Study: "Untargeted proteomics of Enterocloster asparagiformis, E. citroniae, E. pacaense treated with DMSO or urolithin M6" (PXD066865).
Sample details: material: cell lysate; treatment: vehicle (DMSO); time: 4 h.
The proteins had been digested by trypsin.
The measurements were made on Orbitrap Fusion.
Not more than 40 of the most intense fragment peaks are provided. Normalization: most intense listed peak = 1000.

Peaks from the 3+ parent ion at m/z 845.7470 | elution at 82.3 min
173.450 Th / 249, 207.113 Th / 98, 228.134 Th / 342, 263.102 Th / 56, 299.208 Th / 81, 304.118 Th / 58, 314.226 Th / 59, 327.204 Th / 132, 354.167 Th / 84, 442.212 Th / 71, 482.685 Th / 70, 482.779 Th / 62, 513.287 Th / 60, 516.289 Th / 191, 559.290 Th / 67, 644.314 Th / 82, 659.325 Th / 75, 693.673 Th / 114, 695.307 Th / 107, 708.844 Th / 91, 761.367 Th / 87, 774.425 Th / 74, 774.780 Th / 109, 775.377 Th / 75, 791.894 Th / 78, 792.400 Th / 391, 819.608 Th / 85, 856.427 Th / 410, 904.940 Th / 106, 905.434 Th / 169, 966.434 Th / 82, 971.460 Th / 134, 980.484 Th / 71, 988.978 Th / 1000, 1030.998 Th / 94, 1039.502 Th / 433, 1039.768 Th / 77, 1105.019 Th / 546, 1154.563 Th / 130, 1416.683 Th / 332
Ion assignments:
988.978  y18^2+
1105.019  y20^2+
1039.502  y19^2+
856.427  y7
228.134  b3
1416.683  y12
516.289  y4
971.460  y8
327.204  b4
1154.563  y21^2+
708.844  y12^2+
299.208  a4
559.290  b6
Shortlist: {"AGVVMTPAGATYPYGKDPQDNNIR": "good"}
PTMs: none | Formula: C110H171N31O36S | Calculated monoisotopic mass: 2534.2224 Da | Error: -1.3 ppm | Matched intensity: 59% | Backbone bonds with an ion: 8 of 23 | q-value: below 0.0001 | Source protein: Aminotransferase (WMQ36_09385, A0ABV1D473) | Location: 371-394 | Measured neutral mass: 2534.219 Da | Order not fixed by the main ion series: A1-V3, P7-Y12, P13-K16, P18-D20, N21-R24